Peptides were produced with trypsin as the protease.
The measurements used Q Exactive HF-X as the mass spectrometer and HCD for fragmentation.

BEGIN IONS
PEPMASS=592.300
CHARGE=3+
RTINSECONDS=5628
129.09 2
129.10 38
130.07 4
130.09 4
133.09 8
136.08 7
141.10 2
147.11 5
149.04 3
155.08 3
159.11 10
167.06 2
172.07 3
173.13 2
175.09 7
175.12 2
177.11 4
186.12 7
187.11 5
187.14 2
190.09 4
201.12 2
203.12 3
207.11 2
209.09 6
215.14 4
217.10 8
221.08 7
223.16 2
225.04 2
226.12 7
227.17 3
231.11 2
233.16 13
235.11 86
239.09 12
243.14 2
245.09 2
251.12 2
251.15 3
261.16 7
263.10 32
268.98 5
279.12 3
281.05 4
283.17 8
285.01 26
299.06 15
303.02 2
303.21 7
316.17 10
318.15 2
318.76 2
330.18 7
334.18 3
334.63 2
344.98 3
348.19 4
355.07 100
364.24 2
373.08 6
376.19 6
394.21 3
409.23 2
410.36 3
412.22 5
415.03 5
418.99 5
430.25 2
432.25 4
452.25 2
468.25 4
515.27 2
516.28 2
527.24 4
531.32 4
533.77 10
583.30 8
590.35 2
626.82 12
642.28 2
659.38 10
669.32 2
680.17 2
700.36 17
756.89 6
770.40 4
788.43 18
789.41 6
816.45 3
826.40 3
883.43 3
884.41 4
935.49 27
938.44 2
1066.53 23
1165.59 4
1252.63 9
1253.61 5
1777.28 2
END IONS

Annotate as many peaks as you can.
- 147.11: y1
- 303.21: y2
- 432.25: y3
- 531.32: y4
- 659.38: y5
- 788.43: y6
- 935.49: y7
- 468.25: y7²⁺
- 1066.53: y8
- 533.77: y8²⁺
- 1165.59: y9
- 583.30: y9²⁺
- 1252.63: y10
- 626.82: y10²⁺
- 700.36: y11²⁺
- 756.89: y12²⁺
- 263.10: b2
- 376.19: b3
- 129.10: y1-H2O
- 130.09: y1-NH3
- 245.09: b2-H2O
- 235.11: a2
- 348.19: a3
- 316.17: internal-FSV-H2O
- 318.15: internal-SVM
- 334.18: internal-FSV

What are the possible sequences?
DFLFSVMFEQVERK (0.99)

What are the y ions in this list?
y1, y2, y3, y4, y5, y6, y7, y8, y9, y10, y11 and y12.

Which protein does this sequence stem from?
Calcium uptake protein 2, mitochondrial (Micu2, Q8CD10), residues 105 to 118.

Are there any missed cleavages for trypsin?
Yes; the enzyme missed 1, after R13.

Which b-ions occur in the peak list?
b2 and b3.